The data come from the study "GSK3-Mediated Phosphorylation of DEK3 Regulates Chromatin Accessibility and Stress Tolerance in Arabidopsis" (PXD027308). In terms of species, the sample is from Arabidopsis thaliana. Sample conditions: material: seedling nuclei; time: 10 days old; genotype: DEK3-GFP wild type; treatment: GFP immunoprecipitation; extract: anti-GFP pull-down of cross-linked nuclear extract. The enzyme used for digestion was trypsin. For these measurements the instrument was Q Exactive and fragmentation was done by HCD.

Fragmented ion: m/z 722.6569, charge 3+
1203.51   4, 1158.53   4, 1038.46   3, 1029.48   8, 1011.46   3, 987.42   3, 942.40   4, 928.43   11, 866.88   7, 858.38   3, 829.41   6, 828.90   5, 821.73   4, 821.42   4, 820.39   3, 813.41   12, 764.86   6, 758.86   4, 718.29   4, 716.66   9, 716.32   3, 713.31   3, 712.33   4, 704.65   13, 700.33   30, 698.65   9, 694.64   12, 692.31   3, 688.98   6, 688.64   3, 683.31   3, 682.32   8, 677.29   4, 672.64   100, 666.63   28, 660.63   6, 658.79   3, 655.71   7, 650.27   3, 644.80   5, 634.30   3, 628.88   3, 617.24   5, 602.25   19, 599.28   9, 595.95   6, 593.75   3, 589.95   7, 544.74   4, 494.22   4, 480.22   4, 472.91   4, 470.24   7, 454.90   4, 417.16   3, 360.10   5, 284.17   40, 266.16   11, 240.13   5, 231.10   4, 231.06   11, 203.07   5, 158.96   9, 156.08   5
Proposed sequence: DDEKETK[+162.0528]ETDITEADHK
Confidence in the match: likely
Other contenders: DDEK[+162.0528]ETKETDITEADHK - long shot
Precursor neutral mass: 2164.949 Da
Identified fragments under the best match:
203.07  a(2)
231.06  b(2)
266.16  y(2)-18
284.17  y(2)
360.10  b(3)
417.16  internal TEAD
470.24  y(4)
599.28  y(5)
617.24  b(5)
677.29  b(10)^2+
682.32  y(6)-18
683.31  y(6)-17
700.33  y(6)
716.32  y(11)-17^2+
716.66  precursor-18^3+
718.29  b(6)
813.41  y(7)
928.43  y(8)
1011.46  y(9)-18
1029.48  y(9)
1158.53  y(10)